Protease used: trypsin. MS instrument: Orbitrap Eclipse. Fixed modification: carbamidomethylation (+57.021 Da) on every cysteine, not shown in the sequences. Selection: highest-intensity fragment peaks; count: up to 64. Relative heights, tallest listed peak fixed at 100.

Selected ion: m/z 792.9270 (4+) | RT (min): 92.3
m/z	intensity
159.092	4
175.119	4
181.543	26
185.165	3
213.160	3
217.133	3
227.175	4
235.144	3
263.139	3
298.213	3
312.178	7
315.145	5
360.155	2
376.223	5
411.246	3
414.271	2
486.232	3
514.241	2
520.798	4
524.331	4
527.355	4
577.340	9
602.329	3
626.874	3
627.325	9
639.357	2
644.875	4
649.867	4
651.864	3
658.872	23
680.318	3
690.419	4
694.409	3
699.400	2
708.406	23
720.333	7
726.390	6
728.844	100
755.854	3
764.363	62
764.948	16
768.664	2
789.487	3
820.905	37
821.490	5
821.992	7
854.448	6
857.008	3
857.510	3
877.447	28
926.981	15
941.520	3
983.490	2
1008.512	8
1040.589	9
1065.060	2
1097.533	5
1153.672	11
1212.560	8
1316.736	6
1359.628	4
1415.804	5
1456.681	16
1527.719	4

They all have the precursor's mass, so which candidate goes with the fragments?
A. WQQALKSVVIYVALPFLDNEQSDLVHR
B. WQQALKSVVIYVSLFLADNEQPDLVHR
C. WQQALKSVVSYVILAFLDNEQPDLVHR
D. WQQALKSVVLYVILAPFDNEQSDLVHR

The answer is WQQALKSVVLYVILAPFDNEQSDLVHR, option D.

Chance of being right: 0.99
Interpreted peaks: 175.12 -> y1, 312.18 -> y2, 411.25 -> y3, 524.33 -> y4, 639.36 -> y5, 726.39 -> y6, 854.45 -> y7, 983.49 -> y8, 1097.53 -> y9, 1212.56 -> y10, 1359.63 -> y11, 680.32 -> y11++, 1456.68 -> y12, 728.84 -> y12++, 486.23 -> y12+++, 1527.72 -> y13, 764.36 -> y13++, 820.91 -> y14++, 877.45 -> y15++, 926.98 -> y16++, 1008.51 -> y17++, 1065.06 -> y18++, 315.15 -> b2, 514.24 -> b4, 627.33 -> b5, 941.52 -> b8, 1040.59 -> b9, 520.80 -> b9++, 1153.67 -> b10, 577.34 -> b10++, 1316.74 -> b11, 658.87 -> b11++, 1415.80 -> b12, 708.41 -> b12++, 764.95 -> b13++, 821.49 -> b14++, 857.01 -> b15++, 720.33 -> y12-NH3++, 755.85 -> y13-NH3++, 649.87 -> b11-H2O++, 699.40 -> b12-H2O++, 185.17 -> internal VL-CO, 213.16 -> internal VL, 227.18 -> internal IL, 235.14 -> internal YV-CO, 263.14 -> internal YV, 298.21 -> internal ILA, 360.16 -> internal PFD, 376.22 -> internal VLY, 414.27 -> internal KSVV, 159.09 -> imm W, 821.99 -> b14++ M+1, 857.51 -> b15++ M+1